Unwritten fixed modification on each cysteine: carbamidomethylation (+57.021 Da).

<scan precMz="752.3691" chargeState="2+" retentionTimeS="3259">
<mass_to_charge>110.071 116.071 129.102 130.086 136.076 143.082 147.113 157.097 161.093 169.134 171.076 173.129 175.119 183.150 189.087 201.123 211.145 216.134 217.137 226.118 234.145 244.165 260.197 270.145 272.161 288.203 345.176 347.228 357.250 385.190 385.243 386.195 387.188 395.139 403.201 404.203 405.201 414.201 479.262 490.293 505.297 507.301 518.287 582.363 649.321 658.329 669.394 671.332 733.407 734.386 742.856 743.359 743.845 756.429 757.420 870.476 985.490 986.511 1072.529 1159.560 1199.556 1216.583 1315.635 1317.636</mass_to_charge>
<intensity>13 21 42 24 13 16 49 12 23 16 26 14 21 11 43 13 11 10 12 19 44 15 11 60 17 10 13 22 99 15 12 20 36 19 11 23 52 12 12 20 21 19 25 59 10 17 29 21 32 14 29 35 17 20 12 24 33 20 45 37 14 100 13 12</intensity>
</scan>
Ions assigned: 147.113: y1 +K; 260.197: y2 +L; 357.250: y3 +P; 582.363: y5 +PQ; 669.394: y6 +S; 756.429: y7 +S; 870.476: y8 +N; 985.490: y9 +D; 1072.529: y10 +S; 1159.560: y11 +S; 1216.583: y12 +G; 658.329: y13 2+ +V; 189.087: b2 +ST; 345.176: b4 +VG; 129.102: y1-H2O; 130.086: y1-NH3; 1199.556: y12-NH3; 649.321: y13-H2O 2+; 171.076: b2-H2O; 270.145: b3-H2O; 414.201: b5-H2O; 161.093: a2; 743.359: precursor-H2O 2+; 157.097: int. VG; 173.129: int. TV-CO; 183.150: int. PL-CO; 201.123: int. TV; 211.145: int. PL; 226.118: int. PQ
Peptide matches:
  STVGSSDNSSPQPLK (prob. 99%)
Elemental formula: C61H102N18O26; Share of listed intensity explained: 57%; Species: Homo sapiens; Residues the ladder does not order: S1-T2, P11-Q12

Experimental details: The sample originates from Homo sapiens. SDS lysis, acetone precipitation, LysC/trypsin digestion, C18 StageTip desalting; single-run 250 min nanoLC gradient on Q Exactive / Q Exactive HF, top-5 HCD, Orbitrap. Enzyme: trypsin. Fragmentation technique: HCD.